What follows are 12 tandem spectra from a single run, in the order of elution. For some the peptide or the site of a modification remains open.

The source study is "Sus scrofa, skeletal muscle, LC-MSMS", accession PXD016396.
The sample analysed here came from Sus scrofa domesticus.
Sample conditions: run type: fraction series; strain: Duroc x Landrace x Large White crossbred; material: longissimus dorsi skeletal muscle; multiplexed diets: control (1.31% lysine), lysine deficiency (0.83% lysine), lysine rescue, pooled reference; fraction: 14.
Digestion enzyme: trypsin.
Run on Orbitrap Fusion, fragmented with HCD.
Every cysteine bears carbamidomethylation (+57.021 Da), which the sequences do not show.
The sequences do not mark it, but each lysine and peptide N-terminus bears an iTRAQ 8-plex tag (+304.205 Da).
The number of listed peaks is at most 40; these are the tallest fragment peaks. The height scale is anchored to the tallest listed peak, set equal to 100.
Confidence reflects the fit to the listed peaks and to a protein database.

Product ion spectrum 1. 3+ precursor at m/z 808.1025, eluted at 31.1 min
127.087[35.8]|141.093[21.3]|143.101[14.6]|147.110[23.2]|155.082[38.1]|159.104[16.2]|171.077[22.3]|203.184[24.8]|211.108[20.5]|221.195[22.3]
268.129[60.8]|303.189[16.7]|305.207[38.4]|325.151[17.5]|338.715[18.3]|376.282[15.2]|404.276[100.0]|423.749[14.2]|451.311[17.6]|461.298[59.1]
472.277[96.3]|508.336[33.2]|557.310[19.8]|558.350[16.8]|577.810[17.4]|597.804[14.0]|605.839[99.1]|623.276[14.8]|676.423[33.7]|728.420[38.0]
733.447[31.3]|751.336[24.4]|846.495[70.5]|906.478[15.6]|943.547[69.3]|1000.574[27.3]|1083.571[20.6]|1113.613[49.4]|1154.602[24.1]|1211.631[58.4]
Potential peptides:
1. GDIGPCGPPGPPGIP(ox)GPAGK | 40%
2. something else | 60%
Peak labels: 338.715 is y4++, 423.749 is y6++, 451.311 is y1, 508.336 is y2, 676.423 is y4, 733.447 is y5, 846.495 is y6

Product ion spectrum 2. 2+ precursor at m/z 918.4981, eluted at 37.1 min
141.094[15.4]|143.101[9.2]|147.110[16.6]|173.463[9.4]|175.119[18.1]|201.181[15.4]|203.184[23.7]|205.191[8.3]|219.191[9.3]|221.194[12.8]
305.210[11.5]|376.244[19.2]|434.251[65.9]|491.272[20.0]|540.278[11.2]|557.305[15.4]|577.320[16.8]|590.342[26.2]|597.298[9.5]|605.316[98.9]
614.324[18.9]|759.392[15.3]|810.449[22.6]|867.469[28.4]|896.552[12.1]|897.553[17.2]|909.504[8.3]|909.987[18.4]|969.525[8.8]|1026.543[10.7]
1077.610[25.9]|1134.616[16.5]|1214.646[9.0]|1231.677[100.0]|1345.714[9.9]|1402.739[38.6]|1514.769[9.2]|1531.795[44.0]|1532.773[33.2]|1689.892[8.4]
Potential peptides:
1. EGNPGPLGPVGP(ox)P(ox)GVR | 70%
2. something else | 30%
Peak labels: 175.119 is y1, 305.210 is tag ion, 434.251 is b1, 491.272 is b2, 540.278 is y5-NH3, 557.305 is y5, 577.320 is a3, 597.298 is y6-NH3, 605.316 is b3, 614.324 is y6, 759.392 is b5, 810.449 is y8, 867.469 is y9, 909.504 is parent-H2O++, 909.987 is parent-NH3++, 969.525 is b7, 1026.543 is b8, 1077.610 is y11, 1134.616 is y12, 1214.646 is y13-NH3, 1231.677 is y13, 1345.714 is y14, 1402.739 is y15

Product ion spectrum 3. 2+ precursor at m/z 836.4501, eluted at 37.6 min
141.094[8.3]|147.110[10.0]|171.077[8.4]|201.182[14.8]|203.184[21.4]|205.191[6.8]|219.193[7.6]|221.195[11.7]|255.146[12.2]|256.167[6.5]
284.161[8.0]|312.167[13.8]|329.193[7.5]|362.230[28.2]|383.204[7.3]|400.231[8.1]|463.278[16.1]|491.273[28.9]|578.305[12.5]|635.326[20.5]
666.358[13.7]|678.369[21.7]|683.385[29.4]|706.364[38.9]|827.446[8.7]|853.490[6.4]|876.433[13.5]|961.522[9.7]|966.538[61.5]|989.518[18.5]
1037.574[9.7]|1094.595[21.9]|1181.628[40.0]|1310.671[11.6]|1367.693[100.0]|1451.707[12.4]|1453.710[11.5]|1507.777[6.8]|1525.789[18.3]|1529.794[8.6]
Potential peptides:
1. GESGAP(ox)GLP(ox)GIAGPR | 75%
2. something else | 25%
Peak labels: 171.077 is internal P(ox)G, 255.146 is y2-NH3, 284.161 is internal P(ox)GL, 312.167 is y3-NH3, 329.193 is y3, 362.230 is b1, 383.204 is y4-NH3, 400.231 is y4, 463.278 is a2, 491.273 is b2, 578.305 is b3, 635.326 is b4, 666.358 is y7-NH3, 678.369 is a5, 683.385 is y7, 706.364 is b5, 827.446 is parent-H2O++, 853.490 is y9, 876.433 is b7, 961.522 is a8, 966.538 is y10, 989.518 is b8, 1037.574 is y11, 1094.595 is y12, 1181.628 is y13, 1310.671 is y14

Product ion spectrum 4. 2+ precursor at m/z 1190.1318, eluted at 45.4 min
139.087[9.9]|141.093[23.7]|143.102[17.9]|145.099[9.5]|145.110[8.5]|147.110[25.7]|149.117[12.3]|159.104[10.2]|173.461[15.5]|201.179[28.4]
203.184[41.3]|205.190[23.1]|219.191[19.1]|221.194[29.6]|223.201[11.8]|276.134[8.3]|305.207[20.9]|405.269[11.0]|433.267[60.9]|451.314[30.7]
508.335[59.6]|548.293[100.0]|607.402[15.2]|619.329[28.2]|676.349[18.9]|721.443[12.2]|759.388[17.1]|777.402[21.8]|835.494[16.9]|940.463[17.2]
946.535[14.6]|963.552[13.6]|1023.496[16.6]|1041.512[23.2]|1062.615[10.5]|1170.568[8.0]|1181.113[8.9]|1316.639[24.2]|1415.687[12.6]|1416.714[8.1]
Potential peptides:
1. QDAGTYTFQVQNNVGK picked at isotope +1 | 99%
Calculated mass: 2377.2487 Da; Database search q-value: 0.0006
Peak labels: 276.134 is internal FQ, 405.269 is a1, 433.267 is b1, 451.314 is y1, 508.335 is y2, 548.293 is b2, 607.402 is y3, 619.329 is b3, 676.349 is b4, 721.443 is y4, 759.388 is b5-H2O, 777.402 is b5, 835.494 is y5, 940.463 is b6, 946.535 is y6-NH3, 963.552 is y6, 1023.496 is b7-H2O, 1041.512 is b7, 1062.615 is y7, 1170.568 is b8-H2O, 1181.113 is parent-NH3++, 1316.639 is b9, 1415.687 is b10

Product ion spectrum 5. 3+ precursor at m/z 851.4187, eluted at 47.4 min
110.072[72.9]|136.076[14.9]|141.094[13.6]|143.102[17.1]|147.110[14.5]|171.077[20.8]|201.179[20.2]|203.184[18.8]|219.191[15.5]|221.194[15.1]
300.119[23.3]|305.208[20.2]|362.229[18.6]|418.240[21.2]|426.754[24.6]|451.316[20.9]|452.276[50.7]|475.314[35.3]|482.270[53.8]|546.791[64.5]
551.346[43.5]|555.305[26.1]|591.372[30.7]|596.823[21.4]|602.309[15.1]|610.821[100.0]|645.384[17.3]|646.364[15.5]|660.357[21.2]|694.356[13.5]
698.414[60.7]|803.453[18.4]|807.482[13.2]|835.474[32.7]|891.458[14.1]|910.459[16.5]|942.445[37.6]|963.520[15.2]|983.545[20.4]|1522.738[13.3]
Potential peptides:
1. FVFHQEQVYCP(ox)DCAK | 70%
2. something else | 30%
Peak labels: 110.072 is immonium H, 136.076 is immonium Y, 418.240 is b4++, 451.316 is y1, 452.276 is b1, 482.270 is b5++, 546.791 is b6++, 551.346 is b2, 602.309 is b7-NH3++, 610.821 is b7++, 660.357 is b8++, 698.414 is b3, 807.482 is a4, 835.474 is b4, 910.459 is y5, 963.520 is b5

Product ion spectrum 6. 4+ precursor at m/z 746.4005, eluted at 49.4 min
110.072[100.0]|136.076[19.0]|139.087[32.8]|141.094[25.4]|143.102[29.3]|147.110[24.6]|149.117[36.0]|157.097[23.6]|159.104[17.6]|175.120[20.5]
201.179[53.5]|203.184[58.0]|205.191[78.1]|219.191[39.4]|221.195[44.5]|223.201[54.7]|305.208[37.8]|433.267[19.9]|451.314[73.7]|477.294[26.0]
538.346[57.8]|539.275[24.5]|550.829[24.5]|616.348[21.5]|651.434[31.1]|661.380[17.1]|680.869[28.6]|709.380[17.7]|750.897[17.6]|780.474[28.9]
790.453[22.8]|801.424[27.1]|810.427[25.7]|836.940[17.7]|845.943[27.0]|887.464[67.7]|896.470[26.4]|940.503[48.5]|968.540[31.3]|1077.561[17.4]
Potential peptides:
1. SKEFMEGTTATLHCELSK picked at isotope +1 | 99%
Calculated mass: 2980.5766 Da; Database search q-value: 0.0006
Peak labels: 110.072 is immonium H, 451.314 is y1, 477.294 is b3++, 538.346 is y2, 550.829 is b4++, 616.348 is b5++, 651.434 is y3, 680.869 is b6++, 709.380 is b7++, 750.897 is b8-H2O++, 780.474 is y4, 801.424 is b9-H2O++, 810.427 is b9++, 836.940 is b10-H2O++, 845.943 is b10++, 887.464 is b11-H2O++, 896.470 is b11++, 940.503 is y5, 1077.561 is y6

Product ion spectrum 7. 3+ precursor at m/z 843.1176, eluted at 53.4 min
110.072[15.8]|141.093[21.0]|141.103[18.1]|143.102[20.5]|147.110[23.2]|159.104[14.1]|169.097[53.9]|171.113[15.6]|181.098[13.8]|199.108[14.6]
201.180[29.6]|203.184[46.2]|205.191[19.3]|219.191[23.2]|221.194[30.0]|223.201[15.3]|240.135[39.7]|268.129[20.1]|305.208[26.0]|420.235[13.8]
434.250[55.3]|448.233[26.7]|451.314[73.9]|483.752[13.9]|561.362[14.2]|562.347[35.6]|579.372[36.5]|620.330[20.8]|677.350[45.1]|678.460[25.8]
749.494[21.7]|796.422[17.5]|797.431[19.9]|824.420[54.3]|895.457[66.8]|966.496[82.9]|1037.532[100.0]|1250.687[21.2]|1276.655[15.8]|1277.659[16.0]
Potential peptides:
1. EWGFAAAPAAPTSSEAVQK picked at isotope +1 | 99%
Calculated mass: 2525.3376 Da; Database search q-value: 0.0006
Peak labels: 141.103 is internal AP-CO, 169.097 is internal AP, 171.113 is internal AV, 181.098 is internal PT-H2O, 199.108 is internal PT, 240.135 is internal AAP, 305.208 is tag ion, 434.250 is b1, 451.314 is y1, 561.362 is y2-H2O, 562.347 is y2-NH3, 579.372 is y2, 620.330 is b2, 677.350 is b3, 796.422 is a4, 797.431 is a4 isotope, 824.420 is b4, 895.457 is b5, 966.496 is b6, 1037.532 is b7, 1250.687 is y9, 1276.655 is b10, 1277.659 is b10 isotope

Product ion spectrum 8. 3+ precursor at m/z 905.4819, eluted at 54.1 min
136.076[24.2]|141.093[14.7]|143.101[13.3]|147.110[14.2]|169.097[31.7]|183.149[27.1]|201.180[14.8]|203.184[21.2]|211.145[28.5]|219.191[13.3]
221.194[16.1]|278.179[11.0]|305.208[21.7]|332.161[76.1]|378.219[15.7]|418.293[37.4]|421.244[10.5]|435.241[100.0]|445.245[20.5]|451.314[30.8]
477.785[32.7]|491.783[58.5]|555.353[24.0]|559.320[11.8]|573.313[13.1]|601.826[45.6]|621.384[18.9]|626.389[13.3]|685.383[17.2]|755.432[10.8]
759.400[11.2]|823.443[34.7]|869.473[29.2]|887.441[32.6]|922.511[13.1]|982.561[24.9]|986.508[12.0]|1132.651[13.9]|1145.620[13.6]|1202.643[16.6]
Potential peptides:
1. IHAENLYGISDPLVSDSM(ox)K picked at isotope +1 | 99%
Calculated mass: 2712.4254 Da; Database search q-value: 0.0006
Peak labels: 136.076 is immonium Y, 183.149 is internal PL-CO, 211.145 is internal PL, 278.179 is b2++, 378.219 is b4++, 418.293 is b1, 435.241 is b5++, 451.314 is y1, 491.783 is b6++, 555.353 is b2, 573.313 is b7++, 601.826 is b8++, 621.384 is y3-CH4SO, 626.389 is b3, 685.383 is y3, 755.432 is b4, 759.400 is b11++, 823.443 is y5-CH4SO, 869.473 is b5, 887.441 is y5, 922.511 is y6-CH4SO, 982.561 is b6, 986.508 is y6, 1132.651 is y8-CH4SO, 1145.620 is b7, 1202.643 is b8

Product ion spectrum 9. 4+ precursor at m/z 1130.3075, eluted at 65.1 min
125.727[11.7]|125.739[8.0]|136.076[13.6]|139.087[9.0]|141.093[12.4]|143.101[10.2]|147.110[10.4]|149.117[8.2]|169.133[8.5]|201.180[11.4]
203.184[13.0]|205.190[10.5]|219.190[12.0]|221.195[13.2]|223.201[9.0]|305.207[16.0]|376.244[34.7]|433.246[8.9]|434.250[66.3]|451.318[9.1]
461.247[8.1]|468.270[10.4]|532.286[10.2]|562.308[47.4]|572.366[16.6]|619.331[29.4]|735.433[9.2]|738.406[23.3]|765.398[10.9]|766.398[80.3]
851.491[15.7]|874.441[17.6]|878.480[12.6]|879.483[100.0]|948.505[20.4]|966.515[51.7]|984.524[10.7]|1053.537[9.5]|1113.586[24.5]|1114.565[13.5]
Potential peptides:
1. APVYSGSSPVSGYFVDFKEEDSGEWNTVNEVATANR picked at isotope +1 | 85%
2. something else | 15%
Calculated mass: 4516.1920 Da; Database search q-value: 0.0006
Peak labels: 136.076 is immonium Y, 376.244 is b1, 461.247 is y4, 532.286 is y5, 572.366 is b3, 735.433 is b4, 851.491 is a6, 874.441 is y8, 879.483 is b6, 948.505 is b7-H2O, 966.515 is b7, 1053.537 is b8

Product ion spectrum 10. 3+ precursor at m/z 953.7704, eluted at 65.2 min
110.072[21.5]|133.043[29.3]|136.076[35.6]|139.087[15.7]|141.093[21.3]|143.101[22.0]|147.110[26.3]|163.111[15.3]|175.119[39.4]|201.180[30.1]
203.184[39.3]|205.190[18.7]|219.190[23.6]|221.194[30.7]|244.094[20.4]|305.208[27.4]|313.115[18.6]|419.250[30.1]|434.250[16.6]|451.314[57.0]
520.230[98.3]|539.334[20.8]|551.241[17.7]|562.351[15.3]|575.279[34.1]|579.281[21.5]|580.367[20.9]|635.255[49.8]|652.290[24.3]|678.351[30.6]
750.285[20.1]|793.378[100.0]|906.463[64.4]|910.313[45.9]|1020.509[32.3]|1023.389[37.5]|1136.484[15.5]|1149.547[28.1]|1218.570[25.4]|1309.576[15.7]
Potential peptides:
1. NCVDINECVLNSLLCDN(deam)GQCR picked at isotope +1 | 90%
Calculated mass: 2857.2770 Da
Peak labels: 133.043 is immonium C(cam), 175.119 is y1, 244.094 is internal NE, 419.250 is b1, 520.230 is y4, 579.281 is b2, 635.255 is y5, 678.351 is b3, 750.285 is y6, 793.378 is b4, 906.463 is b5, 910.313 is y7, 1020.509 is b6, 1023.389 is y8, 1136.484 is y9, 1149.547 is b7, 1309.576 is b8

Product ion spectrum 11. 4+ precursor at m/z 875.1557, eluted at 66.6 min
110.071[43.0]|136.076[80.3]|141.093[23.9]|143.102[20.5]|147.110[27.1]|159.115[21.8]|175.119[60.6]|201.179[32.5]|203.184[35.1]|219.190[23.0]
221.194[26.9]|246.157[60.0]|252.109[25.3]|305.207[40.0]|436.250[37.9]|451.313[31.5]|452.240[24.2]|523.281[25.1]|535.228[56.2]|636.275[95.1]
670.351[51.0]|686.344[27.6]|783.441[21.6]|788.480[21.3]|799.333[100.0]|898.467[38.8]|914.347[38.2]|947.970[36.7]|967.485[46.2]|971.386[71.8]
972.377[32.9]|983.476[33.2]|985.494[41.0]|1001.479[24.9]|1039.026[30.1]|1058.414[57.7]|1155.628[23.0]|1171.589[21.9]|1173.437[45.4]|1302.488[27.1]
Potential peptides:
1. MSFLDSVAVLEM(ox)HNLSVEDSGDYTCEAR picked at isotope +2 | 85%
2. MSFLDSVAVLEMH(ox)NLSVEDSGDYTCEAR picked at isotope +2 | 10%
Same sequence; the site is what is uncertain.
Calculated mass: 3494.5947 Da; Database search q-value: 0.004
Peak labels (best match): 110.071 is immonium H, 136.076 is immonium Y, 175.119 is y1, 246.157 is y2, 252.109 is internal HN, 436.250 is b1, 523.281 is b2, 535.228 is y4, 636.275 is y5, 670.351 is b3, 783.441 is b4, 799.333 is y6, 898.467 is b5, 947.970 is b14++, 967.485 is b6-H2O, 971.386 is y8, 985.494 is b6, 1039.026 is b16-H2O++, 1058.414 is y9, 1173.437 is y10, 1302.488 is y11

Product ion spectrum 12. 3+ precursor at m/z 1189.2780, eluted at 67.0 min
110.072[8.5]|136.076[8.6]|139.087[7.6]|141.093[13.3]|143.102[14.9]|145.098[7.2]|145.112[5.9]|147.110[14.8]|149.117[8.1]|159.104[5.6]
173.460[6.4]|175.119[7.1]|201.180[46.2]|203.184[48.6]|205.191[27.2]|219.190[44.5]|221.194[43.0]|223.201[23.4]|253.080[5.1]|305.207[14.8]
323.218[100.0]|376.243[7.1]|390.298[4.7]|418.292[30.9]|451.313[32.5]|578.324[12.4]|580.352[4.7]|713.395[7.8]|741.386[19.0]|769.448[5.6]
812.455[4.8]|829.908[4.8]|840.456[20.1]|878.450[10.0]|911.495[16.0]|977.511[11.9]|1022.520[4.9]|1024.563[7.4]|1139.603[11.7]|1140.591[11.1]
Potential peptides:
1. ASNTAEVYFDEVQVPTENVLGEVGGGFK picked at isotope +1 | 60%
2. ASNTAEVYFDEVQVPTEN(deam)VLGEVGGGFK | 5%
3. something else | 35%
Either deamidation, or the instrument picked a heavier isotope.
Peak labels (best match): 136.076 is immonium Y, 376.243 is b1, 451.313 is y1, 769.448 is y5, 878.450 is b6, 977.511 is b7, 1139.603 is y19++, 1140.591 is b8